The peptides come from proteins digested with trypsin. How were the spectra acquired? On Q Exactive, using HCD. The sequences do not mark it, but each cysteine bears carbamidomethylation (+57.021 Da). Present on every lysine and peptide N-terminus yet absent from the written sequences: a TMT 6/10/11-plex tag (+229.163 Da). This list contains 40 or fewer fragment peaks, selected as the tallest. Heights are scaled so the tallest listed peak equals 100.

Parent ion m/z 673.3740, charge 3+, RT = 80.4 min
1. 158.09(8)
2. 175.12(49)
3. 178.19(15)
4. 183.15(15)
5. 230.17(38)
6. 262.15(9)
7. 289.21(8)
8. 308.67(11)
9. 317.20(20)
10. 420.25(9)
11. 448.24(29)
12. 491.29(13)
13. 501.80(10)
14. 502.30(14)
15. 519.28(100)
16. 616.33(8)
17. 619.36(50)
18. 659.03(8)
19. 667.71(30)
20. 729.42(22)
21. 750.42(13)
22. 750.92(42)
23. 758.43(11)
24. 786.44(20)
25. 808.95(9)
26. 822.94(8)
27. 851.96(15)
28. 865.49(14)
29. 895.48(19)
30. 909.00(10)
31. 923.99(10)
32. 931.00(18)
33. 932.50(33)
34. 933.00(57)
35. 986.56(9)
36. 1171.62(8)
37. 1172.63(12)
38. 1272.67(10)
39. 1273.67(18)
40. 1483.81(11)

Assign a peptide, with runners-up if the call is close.
SMAPITGENIRPFISR - 0.99

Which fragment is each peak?
y1-NH3 158.09, y1 175.12, intact tag 230.17, y2 262.15, a1 289.21, b1 317.20, a2 420.25, b2 448.24, a3 491.29, y8(2+) 501.80, b3 519.28, b4 616.33, y5 619.36, precursor-NH3(3+) 667.71, b5 729.42, y13(2+) 750.42, y6-NH3 758.43, y10-NH3 1171.62, y11-NH3 1272.67

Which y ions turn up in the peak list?
y1, y2, y5, y8 and y13.

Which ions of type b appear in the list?
b1, b2, b3, b4 and b5.